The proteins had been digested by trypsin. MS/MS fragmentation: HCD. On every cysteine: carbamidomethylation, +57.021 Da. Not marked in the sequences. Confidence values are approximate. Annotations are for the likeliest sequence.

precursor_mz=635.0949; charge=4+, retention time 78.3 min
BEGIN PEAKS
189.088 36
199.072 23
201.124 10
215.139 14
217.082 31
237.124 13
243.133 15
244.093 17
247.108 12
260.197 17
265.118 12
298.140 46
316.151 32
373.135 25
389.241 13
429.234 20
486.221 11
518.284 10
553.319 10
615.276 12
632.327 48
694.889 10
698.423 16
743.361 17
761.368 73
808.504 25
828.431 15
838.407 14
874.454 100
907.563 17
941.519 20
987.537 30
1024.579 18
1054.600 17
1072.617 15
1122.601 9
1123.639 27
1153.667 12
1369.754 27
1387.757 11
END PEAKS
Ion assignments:
y2	260.197
y3	389.241
y4	518.284
y5	632.327
y6	761.368
y7	874.454
y8	987.537
b2	217.082
b3	316.151
b4	429.234
b6	698.423
b9	1024.579
b10	1123.639
b12	1387.757
y6-H2O	743.361
b2-H2O	199.072
b3-H2O	298.140
b10-H2O++	553.319
b12-H2O	1369.754
a2	189.088
TV internal	201.124
LE-CO internal	215.139
YT-CO internal	237.124
LE internal	243.133
EN internal	244.093
YT-H2O internal	247.108
YT internal	265.118
ENE internal	373.135
LENE internal	486.221
Best candidate: DTVLIRPQTVYTYILENEELK (0.99)
Modified residues: none
Chemical formula: C115H185N27O37
Error: +3.2 ppm
Explained intensity: 82%
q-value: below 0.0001
Residues whose order the peaks leave open: D1-T2, I5-R6, P7-T9, Y11-T12, L20-K21